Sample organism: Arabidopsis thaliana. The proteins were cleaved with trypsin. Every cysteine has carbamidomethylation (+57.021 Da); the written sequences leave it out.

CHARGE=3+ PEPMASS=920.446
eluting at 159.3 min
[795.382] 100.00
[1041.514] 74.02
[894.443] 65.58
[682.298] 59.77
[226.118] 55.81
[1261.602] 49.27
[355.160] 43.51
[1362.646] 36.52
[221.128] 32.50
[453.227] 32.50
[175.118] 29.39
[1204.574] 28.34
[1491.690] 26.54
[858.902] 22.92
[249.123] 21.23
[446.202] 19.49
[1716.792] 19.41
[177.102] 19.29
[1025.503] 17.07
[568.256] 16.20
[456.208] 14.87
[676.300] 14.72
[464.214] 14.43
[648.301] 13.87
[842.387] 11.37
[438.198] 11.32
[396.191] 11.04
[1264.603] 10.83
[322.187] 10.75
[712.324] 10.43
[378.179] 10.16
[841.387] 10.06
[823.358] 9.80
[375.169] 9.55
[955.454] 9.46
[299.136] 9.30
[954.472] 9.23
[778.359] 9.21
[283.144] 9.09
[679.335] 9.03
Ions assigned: 795.382 -> y6 | 1041.514 -> y8 | 894.443 -> y7 | 682.298 -> y5 | 226.118 -> internal-PQ | 1261.602 -> y10 | 355.160 -> internal-PQE | 1362.646 -> y11 | 221.128 -> a2 | 453.227 -> y3 | 175.118 -> y1 | 1204.574 -> y9 | 1491.690 -> y12 | 858.902 -> y14^2 | 249.123 -> b2 | 446.202 -> b4-18 | 1716.792 -> y14 | 1025.503 -> b9-18 | 568.256 -> y4 | 456.208 -> internal-PQET | 464.214 -> b4 | 396.191 -> internal-TFF | 322.187 -> y2 | 712.324 -> b6 | 378.179 -> internal-TFF-18 | 841.387 -> b7-18 | 955.454 -> b8-17 | 954.472 -> b8-18 | 778.359 -> y6-17
Best hit: TFSQTFFLAPQETGYFVLNDMFR, 99%
Mods: none
Elemental formula: C130H183N29O36S
Explained intensity: 87%
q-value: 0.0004
Precursor neutral mass: 2758.316 Da
Residues whose order the peaks leave open: T1-F2, S3-Q4, T5-F6, F7-A9, P10-Q11